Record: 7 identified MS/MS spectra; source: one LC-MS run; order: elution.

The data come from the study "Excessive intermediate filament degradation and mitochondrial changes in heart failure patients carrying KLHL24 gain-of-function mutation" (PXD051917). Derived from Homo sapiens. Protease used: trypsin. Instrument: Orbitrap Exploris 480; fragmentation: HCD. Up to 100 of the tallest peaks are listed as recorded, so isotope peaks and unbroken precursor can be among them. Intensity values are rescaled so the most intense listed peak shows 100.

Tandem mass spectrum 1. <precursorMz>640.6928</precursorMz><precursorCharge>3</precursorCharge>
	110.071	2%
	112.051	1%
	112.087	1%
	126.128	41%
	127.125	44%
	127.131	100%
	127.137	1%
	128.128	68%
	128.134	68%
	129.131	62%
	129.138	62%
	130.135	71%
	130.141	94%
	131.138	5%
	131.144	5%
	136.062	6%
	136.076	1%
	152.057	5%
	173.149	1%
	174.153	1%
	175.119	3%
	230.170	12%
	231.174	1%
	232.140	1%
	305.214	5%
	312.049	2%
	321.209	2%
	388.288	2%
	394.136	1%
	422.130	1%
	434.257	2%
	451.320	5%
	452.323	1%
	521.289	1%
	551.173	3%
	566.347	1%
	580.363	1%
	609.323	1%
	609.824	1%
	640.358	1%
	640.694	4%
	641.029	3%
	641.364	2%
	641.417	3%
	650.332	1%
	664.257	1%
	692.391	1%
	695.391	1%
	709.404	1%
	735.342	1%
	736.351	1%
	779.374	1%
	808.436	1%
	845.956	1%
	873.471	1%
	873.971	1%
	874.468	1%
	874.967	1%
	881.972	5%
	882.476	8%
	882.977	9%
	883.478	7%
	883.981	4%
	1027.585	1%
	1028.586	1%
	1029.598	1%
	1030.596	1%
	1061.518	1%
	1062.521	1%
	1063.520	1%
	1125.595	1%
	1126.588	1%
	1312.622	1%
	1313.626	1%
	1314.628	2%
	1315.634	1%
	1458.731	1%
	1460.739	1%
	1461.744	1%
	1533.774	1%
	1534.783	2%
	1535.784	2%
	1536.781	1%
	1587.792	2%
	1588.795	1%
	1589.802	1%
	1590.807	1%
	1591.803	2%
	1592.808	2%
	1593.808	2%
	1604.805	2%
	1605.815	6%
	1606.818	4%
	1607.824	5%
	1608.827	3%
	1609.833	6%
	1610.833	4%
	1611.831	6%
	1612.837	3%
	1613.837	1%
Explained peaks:
451.320 → y1+ +K[TMTpro]
580.363 → y2+ +E
709.404 → y3+ +E
434.257 → b1+ +[TMTpro]-E
521.289 → b2+ +S
650.332 → b3+ +E
779.374 → b4+ +E
640.694 → p+++
305.214 → tag ion
126.128 → reporter
127.125 → reporter
127.131 → reporter
127.137 → reporter
128.128 → reporter
128.134 → reporter
129.131 → reporter
129.138 → reporter
130.135 → reporter
130.141 → reporter
131.138 → reporter
131.144 → reporter
452.323 → y1+ iso1
641.029 → p+++ iso1
641.364 → p+++ iso2
Proposed sequence: [TMTpro]-ESEEK[TMTpro]EEK[TMTpro] (90%)

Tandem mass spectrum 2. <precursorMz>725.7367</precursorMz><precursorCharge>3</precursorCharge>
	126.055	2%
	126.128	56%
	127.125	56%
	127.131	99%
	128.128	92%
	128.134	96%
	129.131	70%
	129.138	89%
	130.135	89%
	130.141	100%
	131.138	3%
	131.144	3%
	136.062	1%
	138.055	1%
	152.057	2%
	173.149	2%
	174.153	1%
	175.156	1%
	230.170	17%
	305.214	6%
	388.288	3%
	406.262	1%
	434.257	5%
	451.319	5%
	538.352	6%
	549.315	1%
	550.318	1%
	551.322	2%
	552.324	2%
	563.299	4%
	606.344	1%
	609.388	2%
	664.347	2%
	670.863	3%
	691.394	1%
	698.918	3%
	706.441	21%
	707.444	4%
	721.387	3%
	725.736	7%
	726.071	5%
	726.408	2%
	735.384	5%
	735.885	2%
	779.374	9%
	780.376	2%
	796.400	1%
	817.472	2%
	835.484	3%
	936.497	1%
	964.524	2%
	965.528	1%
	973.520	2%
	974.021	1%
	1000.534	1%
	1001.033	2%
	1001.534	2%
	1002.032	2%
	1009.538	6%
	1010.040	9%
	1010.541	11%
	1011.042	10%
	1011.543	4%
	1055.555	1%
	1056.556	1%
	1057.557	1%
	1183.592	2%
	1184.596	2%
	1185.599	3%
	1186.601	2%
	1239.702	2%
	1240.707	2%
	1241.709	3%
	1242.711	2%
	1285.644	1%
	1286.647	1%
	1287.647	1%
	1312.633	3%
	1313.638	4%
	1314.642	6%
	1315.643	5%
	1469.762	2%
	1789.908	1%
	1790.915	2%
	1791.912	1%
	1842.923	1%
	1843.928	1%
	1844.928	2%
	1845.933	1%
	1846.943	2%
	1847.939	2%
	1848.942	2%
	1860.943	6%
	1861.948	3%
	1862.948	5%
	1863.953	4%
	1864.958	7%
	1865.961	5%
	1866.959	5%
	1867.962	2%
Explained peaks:
451.319 → y1+ +K[TMTpro]
538.352 → y2+ +S
609.388 → y3+ +A
706.441 → y4+ +P
835.484 → y5+ +E
964.524 → y6+ +E
698.918 → y7++ +K[TMTpro]
434.257 → b1+ +[TMTpro]-E
563.299 → b2+ +E
664.347 → b3+ +T
779.374 → b4+ +D
606.344 → b5++ +K[TMTpro]
670.863 → b6++ +E
1469.762 → b7+ +E
735.384 → b7++
817.472 → y5-H2O+
406.262 → a1+
725.736 → p+++
691.394 → internal-K[TMTpro]EE
305.214 → tag ion
126.128 → reporter
127.125 → reporter
127.131 → reporter
128.128 → reporter
128.134 → reporter
129.131 → reporter
129.138 → reporter
130.135 → reporter
130.141 → reporter
131.138 → reporter
131.144 → reporter
707.444 → y4+ iso1
726.071 → p+++ iso1
726.408 → p+++ iso2
735.885 → b7++ iso1
780.376 → b4+ iso1
965.528 → y6+ iso1
Proposed sequence: [TMTpro]-EETDK[TMTpro]EEPASK[TMTpro] (99%)

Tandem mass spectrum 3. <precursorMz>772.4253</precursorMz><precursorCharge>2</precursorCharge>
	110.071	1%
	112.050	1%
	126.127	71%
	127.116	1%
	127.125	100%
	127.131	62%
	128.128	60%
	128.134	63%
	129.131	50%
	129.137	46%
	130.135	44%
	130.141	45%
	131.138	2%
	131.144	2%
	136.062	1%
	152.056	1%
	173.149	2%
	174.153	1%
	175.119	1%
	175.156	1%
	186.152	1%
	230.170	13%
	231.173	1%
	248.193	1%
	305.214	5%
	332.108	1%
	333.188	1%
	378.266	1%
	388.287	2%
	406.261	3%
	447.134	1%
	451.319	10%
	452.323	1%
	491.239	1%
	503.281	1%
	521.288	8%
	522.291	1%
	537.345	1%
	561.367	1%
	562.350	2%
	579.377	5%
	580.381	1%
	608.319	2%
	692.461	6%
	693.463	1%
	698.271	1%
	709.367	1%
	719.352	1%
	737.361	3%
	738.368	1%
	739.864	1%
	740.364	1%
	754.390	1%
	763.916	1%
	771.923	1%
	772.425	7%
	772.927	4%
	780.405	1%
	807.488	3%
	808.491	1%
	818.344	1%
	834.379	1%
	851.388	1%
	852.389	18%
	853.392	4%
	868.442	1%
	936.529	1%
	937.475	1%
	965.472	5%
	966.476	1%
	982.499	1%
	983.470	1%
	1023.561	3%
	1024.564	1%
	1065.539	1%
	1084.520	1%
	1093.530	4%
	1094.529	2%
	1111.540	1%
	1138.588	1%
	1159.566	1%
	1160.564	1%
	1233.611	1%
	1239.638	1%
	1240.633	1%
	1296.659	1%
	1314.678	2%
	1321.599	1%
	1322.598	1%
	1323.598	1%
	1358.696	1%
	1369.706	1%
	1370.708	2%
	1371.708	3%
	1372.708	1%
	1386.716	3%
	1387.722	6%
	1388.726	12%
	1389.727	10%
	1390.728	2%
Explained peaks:
451.319 → y1+ +K[TMTpro]
579.377 → y2+ +Q
692.461 → y3+ +L
807.488 → y4+ +D
936.529 → y5+ +E
1023.561 → y6+ +S
1138.588 → y7+ +D
406.261 → b1+ +[TMTpro]-T
521.288 → b2+ +D
608.319 → b3+ +S
737.361 → b4+ +E
852.389 → b5+ +D
965.472 → b6+ +L
1093.530 → b7+ +Q
561.367 → y2-H2O+
562.350 → y2-NH3+
503.281 → b2-H2O+
719.352 → b4-H2O+
834.379 → b5-H2O+
378.266 → a1+
709.367 → a4+
937.475 → a6+
1065.539 → a7+
763.916 → p-NH3++
772.425 → p++
332.108 → internal-DSE
447.134 → internal-DSED
305.214 → tag ion
126.127 → reporter
127.125 → reporter
127.131 → reporter
128.128 → reporter
128.134 → reporter
129.131 → reporter
129.137 → reporter
130.135 → reporter
130.141 → reporter
131.138 → reporter
131.144 → reporter
452.323 → y1+ iso1
522.291 → b2+ iso1
580.381 → y2+ iso1
693.463 → y3+ iso1
738.368 → b4+ iso1
772.927 → p++ iso1
808.491 → y4+ iso1
853.392 → b5+ iso1
966.476 → b6+ iso1
1024.564 → y6+ iso1
1094.529 → b7+ iso1
Proposed sequence: [TMTpro]-TDSEDLQK[TMTpro] (99%)

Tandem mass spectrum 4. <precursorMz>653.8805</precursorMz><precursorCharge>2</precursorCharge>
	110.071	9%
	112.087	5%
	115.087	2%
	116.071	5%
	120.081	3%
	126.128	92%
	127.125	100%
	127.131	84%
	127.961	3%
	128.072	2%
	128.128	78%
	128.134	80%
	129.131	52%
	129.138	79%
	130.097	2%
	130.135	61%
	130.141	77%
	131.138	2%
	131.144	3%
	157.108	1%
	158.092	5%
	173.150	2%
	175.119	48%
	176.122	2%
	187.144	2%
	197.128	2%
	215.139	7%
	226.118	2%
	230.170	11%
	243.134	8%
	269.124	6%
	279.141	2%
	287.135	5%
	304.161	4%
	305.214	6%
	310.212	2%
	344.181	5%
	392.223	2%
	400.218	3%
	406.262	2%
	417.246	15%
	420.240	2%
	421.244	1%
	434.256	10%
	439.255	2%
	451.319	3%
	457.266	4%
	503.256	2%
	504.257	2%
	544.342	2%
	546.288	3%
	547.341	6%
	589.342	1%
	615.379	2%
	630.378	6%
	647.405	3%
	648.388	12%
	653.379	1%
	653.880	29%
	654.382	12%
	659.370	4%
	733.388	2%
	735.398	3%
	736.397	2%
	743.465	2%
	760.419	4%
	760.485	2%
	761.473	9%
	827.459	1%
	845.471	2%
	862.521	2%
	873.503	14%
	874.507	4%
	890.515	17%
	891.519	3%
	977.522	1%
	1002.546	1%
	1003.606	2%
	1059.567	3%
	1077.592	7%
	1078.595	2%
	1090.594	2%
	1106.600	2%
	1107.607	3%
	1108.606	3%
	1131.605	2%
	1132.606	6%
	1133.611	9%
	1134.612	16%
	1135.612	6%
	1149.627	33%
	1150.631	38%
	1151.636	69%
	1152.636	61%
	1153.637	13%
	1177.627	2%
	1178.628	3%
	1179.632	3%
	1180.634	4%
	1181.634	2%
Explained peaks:
175.119 → y1+ +R
304.161 → y2+ +E
417.246 → y3+ +I
546.288 → y4+ +E
659.370 → y5+ +L
760.419 → y6+ +T
873.503 → y7+ +L
434.256 → b1+ +[TMTpro]-E
547.341 → b2+ +L
648.388 → b3+ +T
761.473 → b4+ +L
890.515 → b5+ +E
1003.606 → b6+ +I
157.108 → y1-H2O+
158.092 → y1-NH3+
287.135 → y2-NH3+
400.218 → y3-NH3+
630.378 → b3-H2O+
743.465 → b4-H2O+
406.262 → a1+
862.521 → a5+
653.880 → p++
344.181 → internal-TLE
457.266 → internal-LTLE
112.087 → imm. R-NH3
305.214 → tag ion
126.128 → reporter
127.125 → reporter
127.131 → reporter
128.128 → reporter
128.134 → reporter
129.131 → reporter
129.138 → reporter
130.135 → reporter
130.141 → reporter
131.138 → reporter
131.144 → reporter
176.122 → y1+ iso1
654.382 → p++ iso1
874.507 → y7+ iso1
891.519 → b5+ iso1
Proposed sequence: [TMTpro]-ELTLEIER (99%)

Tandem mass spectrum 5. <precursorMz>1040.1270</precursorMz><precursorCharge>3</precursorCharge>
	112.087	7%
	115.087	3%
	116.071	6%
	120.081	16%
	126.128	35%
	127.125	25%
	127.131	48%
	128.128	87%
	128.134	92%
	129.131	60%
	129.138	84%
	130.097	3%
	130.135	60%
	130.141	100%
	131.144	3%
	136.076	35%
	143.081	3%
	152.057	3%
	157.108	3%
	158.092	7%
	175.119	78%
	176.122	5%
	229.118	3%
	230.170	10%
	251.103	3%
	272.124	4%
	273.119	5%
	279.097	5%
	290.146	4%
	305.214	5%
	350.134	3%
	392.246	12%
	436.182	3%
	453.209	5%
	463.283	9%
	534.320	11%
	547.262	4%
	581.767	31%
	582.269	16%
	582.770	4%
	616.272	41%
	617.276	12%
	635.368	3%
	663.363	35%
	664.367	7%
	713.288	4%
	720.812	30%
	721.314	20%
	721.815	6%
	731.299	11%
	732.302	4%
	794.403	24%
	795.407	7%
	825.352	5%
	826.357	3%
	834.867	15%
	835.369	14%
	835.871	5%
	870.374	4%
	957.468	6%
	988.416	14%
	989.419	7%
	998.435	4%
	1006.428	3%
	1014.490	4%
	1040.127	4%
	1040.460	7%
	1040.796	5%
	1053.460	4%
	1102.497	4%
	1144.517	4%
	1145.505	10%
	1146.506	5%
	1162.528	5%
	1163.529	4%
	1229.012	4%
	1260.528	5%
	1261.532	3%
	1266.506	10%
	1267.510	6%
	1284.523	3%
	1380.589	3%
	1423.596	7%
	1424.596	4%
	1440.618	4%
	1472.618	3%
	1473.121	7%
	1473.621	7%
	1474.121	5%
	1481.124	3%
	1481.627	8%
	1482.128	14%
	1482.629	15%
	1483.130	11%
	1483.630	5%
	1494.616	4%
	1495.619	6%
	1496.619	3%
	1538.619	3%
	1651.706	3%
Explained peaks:
175.119 → y1+ +R
290.146 → y2+ +D
453.209 → y3+ +Y
616.272 → y4+ +Y
731.299 → y5+ +D
1162.528 → y8+ +FQR
581.767 → y8++
1440.618 → y10+ +YD
720.812 → y10++
834.867 → y12++ +LD
392.246 → b1+ +[TMTpro]-S
463.283 → b2+ +A
534.320 → b3+ +A
663.363 → b4+ +E
794.403 → b5+ +M
957.468 → b6+ +Y
1014.490 → b7+ +G
157.108 → y1-H2O+
158.092 → y1-NH3+
273.119 → y2-NH3+
436.182 → y3-NH3+
713.288 → y5-H2O+
870.374 → y6-NH3+
998.435 → y7-NH3+
1144.517 → y8-H2O+
1145.505 → y8-NH3+
1260.528 → y9-NH3+
1423.596 → y10-NH3+
1538.619 → y11-NH3+
1651.706 → y12-NH3+
1284.523 → y20-NH3++
635.368 → a4+
1040.127 → p+++
115.087 → internal-AA-CO
143.081 → internal-AA
229.118 → internal-DL
251.103 → internal-DY-CO
272.124 → internal-AAE
279.097 → internal-DY
350.134 → internal-SFD
547.262 → internal-DFQR
112.087 → imm. R-NH3
120.081 → imm. F
136.076 → imm. Y
305.214 → tag ion
126.128 → reporter
127.125 → reporter
127.131 → reporter
128.128 → reporter
128.134 → reporter
129.131 → reporter
129.138 → reporter
130.135 → reporter
130.141 → reporter
131.144 → reporter
176.122 → y1+ iso1
582.269 → y8++ iso1
582.770 → y8++ iso2
617.276 → y4+ iso1
664.367 → b4+ iso1
721.314 → y10++ iso1
721.815 → y10++ iso2
732.302 → y5+ iso1
795.407 → b5+ iso1
835.369 → y12++ iso1
835.871 → y12++ iso2
1040.460 → p+++ iso1
1040.796 → p+++ iso2
1146.506 → y8-NH3+ iso1
1163.529 → y8+ iso1
1261.532 → y9-NH3+ iso1
1424.596 → y10-NH3+ iso1
Proposed sequence: [TMTpro]-SAAEMYGSSFDLDYDFQRDYYDR (99%)

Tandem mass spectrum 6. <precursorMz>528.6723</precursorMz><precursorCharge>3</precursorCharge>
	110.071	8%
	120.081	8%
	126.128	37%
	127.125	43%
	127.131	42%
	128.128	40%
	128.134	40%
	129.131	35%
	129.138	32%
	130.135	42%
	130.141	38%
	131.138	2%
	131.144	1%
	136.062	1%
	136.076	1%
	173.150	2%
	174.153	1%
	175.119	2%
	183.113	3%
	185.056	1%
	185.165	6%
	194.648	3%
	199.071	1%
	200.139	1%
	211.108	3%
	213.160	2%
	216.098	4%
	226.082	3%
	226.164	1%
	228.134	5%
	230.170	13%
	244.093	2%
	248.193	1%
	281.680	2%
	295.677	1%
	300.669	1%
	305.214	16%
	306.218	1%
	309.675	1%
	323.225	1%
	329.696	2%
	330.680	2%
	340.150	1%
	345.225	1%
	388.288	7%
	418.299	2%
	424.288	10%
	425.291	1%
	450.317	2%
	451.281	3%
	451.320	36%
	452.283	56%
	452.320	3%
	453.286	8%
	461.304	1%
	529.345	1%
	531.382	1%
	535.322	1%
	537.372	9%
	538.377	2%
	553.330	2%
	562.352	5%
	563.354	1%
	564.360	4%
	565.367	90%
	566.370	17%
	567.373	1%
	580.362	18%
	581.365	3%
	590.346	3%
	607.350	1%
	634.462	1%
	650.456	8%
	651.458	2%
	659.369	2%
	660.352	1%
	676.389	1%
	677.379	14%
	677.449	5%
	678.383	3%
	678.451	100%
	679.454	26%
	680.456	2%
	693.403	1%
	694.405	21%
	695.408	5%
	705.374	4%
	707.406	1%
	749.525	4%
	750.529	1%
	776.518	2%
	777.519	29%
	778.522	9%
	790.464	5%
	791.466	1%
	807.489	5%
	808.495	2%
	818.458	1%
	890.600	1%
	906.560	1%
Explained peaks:
451.320 → y1+ +K[TMTpro]
226.164 → y1++
580.362 → y2+ +E
694.405 → y3+ +N
807.489 → y4+ +L
906.560 → y5+ +V
452.283 → b1+ +[TMTpro]-F
565.367 → b2+ +I
678.451 → b3+ +L
777.519 → b4+ +V
890.600 → b5+ +L
562.352 → y2-H2O+
281.680 → y2-H2O++
676.389 → y3-H2O+
677.379 → y3-NH3+
790.464 → y4-NH3+
424.288 → a1+
537.372 → a2+
650.456 → a3+
749.525 → a4+
185.165 → internal-LV-CO
200.139 → internal-LN-CO
213.160 → internal-LV
216.098 → internal-NE-CO
226.082 → internal-NE-H2O
228.134 → internal-LN
244.093 → internal-NE
120.081 → imm. F
305.214 → tag ion
126.128 → reporter
127.125 → reporter
127.131 → reporter
128.128 → reporter
128.134 → reporter
129.131 → reporter
129.138 → reporter
130.135 → reporter
130.141 → reporter
131.138 → reporter
131.144 → reporter
306.218 → tag ion iso1
425.291 → a1+ iso1
452.320 → y1+ iso1
453.286 → b1+ iso1
538.377 → a2+ iso1
563.354 → y2-H2O+ iso1
566.370 → b2+ iso1
567.373 → b2+ iso2
581.365 → y2+ iso1
651.458 → a3+ iso1
678.383 → y3-NH3+ iso1
679.454 → b3+ iso1
680.456 → b3+ iso2
695.408 → y3+ iso1
750.529 → a4+ iso1
778.522 → b4+ iso1
791.466 → y4-NH3+ iso1
808.495 → y4+ iso1
Proposed sequence: [TMTpro]-FILVLNEK[TMTpro] (99%)

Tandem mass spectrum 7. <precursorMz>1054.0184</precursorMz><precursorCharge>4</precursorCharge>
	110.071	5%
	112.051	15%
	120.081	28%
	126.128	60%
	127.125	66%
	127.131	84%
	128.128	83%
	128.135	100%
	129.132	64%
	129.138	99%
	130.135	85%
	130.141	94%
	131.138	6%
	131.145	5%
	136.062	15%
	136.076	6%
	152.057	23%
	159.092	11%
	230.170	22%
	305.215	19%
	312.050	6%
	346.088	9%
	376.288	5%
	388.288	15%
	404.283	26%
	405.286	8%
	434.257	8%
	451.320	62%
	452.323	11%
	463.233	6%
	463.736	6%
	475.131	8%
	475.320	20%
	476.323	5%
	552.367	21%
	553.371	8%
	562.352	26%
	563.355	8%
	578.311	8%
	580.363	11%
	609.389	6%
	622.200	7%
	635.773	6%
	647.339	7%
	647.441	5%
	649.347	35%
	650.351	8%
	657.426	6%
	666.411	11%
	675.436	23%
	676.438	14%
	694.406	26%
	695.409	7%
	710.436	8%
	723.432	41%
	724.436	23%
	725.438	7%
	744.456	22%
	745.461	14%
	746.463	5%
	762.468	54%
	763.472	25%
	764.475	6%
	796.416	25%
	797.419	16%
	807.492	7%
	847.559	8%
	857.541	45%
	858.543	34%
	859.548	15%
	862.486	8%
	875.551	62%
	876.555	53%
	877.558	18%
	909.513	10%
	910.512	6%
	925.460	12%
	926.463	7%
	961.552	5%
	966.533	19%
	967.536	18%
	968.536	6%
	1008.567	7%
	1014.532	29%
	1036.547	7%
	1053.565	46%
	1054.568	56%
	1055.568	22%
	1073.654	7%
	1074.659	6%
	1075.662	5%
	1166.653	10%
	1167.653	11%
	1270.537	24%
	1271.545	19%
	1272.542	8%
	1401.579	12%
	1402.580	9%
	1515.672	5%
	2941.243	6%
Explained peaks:
451.320 → y1+ +K[TMTpro]
580.363 → y2+ +E
694.406 → y3+ +N
807.492 → y4+ +L
1008.567 → y6+ +SN
434.257 → b1+ +[TMTpro]-E
578.311 → b3+ +GS
649.347 → b4+ +A
796.416 → b5+ +F
925.460 → b6+ +E
1270.537 → b9+ +DDD
1401.579 → b10+ +M
562.352 → y2-H2O+
346.088 → internal-DDD
475.131 → internal-EDDD
120.081 → imm. F
305.215 → tag ion
126.128 → reporter
127.125 → reporter
127.131 → reporter
128.128 → reporter
128.135 → reporter
129.132 → reporter
129.138 → reporter
130.135 → reporter
130.141 → reporter
131.138 → reporter
131.145 → reporter
452.323 → y1+ iso1
563.355 → y2-H2O+ iso1
650.351 → b4+ iso1
695.409 → y3+ iso1
797.419 → b5+ iso1
926.463 → b6+ iso1
1271.545 → b9+ iso1
1272.542 → b9+ iso2
1402.580 → b10+ iso1
Proposed sequence: [TMTpro]-EGSAFEDDDMLVSTTTSNLLLESEQSTSNLNEK[TMTpro] (99%)